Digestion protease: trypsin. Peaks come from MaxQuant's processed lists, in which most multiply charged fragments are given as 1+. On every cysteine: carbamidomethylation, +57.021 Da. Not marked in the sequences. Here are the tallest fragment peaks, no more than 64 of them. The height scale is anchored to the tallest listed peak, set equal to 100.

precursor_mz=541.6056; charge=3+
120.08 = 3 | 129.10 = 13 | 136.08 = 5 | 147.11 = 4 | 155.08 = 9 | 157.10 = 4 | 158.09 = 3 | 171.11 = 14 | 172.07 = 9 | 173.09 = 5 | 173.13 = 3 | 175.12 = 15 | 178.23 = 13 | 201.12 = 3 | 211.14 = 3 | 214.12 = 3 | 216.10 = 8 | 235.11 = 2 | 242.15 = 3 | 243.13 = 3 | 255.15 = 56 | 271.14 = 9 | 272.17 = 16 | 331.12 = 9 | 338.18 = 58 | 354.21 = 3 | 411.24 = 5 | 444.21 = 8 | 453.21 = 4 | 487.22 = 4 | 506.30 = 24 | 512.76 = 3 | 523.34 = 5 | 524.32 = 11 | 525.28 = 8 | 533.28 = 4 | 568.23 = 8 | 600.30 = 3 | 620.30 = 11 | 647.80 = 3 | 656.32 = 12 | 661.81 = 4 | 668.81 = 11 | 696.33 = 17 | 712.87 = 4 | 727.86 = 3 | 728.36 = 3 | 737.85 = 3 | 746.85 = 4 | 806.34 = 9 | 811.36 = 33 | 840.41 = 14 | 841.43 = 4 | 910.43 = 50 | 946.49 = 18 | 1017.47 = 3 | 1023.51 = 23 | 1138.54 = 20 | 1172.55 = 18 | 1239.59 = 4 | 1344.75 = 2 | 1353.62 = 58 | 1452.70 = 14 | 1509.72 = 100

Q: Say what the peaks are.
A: 175.12: y1 +R, 338.18: y2 +Y, 453.21: y3 +D, 568.23: y4 +D, 696.33: y5 +K, 811.36: y6 +D, 910.43: y7 +V, 1023.51: y8 +I, 1138.54: y9 +D, 1239.59: y10 +T, 620.30: y10^2, 1353.62: y11 +N, 1452.70: y12 +V, 1509.72: y13 +G, 171.11: b2 +IG, 600.30: b6, 158.09: y1-NH3, 668.81: y11-NH3^2, 746.85: y13-NH3^2, 129.10: internal GV-CO, 157.10: internal GV, 214.12: internal VN, 216.10: internal NT, 271.14: internal GVN, 331.12: internal NTD, 444.21: internal NTDI, 136.08: Imm-Y

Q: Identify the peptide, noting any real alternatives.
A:
* IGVNTDIVDKDDYR	very high

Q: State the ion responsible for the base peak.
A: m/z 1509.72 is identified as y13, representing the last 13 residues (GVNTDIVDKDDYR), charge 1+.

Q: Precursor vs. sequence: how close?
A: Expected m/z 541.6055; deviation +0.1 ppm.

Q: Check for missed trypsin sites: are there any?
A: Cleavage did not occur after K10; the total is 1.